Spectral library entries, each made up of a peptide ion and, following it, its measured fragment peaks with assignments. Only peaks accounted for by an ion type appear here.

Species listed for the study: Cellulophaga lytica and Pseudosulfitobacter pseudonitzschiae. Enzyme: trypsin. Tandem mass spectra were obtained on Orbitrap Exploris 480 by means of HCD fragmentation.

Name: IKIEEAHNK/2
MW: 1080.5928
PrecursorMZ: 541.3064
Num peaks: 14
110.071 334 immonium H
129.102 999 y1-18
147.113 64 y1
242.186 165 b2
261.157 64 y2
355.270 64 b3
398.215 570 y3
469.251 107 y4
484.761 331 y8^2
598.299 98 y5
727.337 255 y6
822.418 69 y7-18
823.405 68 y7-17
840.421 721 y7
How sure: confident

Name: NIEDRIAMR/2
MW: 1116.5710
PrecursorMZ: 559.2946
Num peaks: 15
175.119 498 y1
200.139 376 a2
228.134 119 b2
323.695 545 y5^2
377.196 59 y3
381.208 332 y6^2
490.280 78 y4
550.293 95 parent-18^2
550.780 999 parent-17^2
744.381 123 y6-17
761.405 57 y6
812.426 74 b7
873.426 437 y7-17
915.472 92 a8
943.467 209 b8
How sure: confident

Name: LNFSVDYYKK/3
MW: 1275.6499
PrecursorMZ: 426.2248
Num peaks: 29
120.081 999 immonium F
129.102 550 y1-18
130.086 123 y1-17
136.076 417 immonium Y
147.113 235 y1
200.139 87 a2
207.112 187 internal FS-28
211.107 172 b2-17
217.097 156 internal FS-18
228.134 285 b2
234.124 565 internal NF-28
235.107 160 internal FS
251.103 71 internal DY-28
262.119 170 internal NF
275.208 247 y2
279.099 70 internal DY
292.166 190 internal YK
301.171 106 y4^2
302.135 99 internal SVD
408.220 136 y6^2
438.271 297 y3
451.732 177 y7^2
525.268 199 y8^2
573.779 247 y9-17^2
582.296 70 y9^2
601.334 386 y4
716.361 818 y5
815.430 497 y6
902.463 913 y7
How sure: confident

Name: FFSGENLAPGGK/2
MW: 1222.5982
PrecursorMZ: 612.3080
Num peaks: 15
120.081 905 immonium F
129.102 126 y1-18
130.086 57 y1-17
147.113 89 y1
261.157 73 y3
267.149 728 a2
295.144 187 b2
358.209 999 y4
429.246 228 y5
542.332 47 y6
656.374 113 y7
785.410 54 y8
842.438 188 y9
929.470 673 y10
1076.543 88 y11
How sure: confident